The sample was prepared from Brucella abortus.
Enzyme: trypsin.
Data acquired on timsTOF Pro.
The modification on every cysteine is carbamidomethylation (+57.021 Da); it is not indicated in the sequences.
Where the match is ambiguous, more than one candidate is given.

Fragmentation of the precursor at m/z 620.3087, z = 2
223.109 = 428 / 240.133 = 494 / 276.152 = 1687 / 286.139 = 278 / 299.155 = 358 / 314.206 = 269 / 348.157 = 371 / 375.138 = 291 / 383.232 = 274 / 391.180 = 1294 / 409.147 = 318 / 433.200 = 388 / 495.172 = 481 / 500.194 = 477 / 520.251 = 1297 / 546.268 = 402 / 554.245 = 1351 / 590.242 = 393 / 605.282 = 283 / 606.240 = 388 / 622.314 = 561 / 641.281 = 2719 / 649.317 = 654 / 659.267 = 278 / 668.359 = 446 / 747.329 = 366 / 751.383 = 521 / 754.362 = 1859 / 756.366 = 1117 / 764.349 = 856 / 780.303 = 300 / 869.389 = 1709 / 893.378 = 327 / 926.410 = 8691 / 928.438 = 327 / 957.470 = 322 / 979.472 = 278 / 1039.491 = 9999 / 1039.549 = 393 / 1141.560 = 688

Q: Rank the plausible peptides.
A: {"TVLGDLSYDEK": "high, 99%"}

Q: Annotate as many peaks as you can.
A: y2 276.152; y3 391.180; y4 554.245; y5 641.281; y6 754.362; y7 869.389; y8 926.410; y9 1039.491; y9++ 520.251; b3 314.206; b7-H2O 668.359; internal-LGD 286.139; internal-SYDE 495.172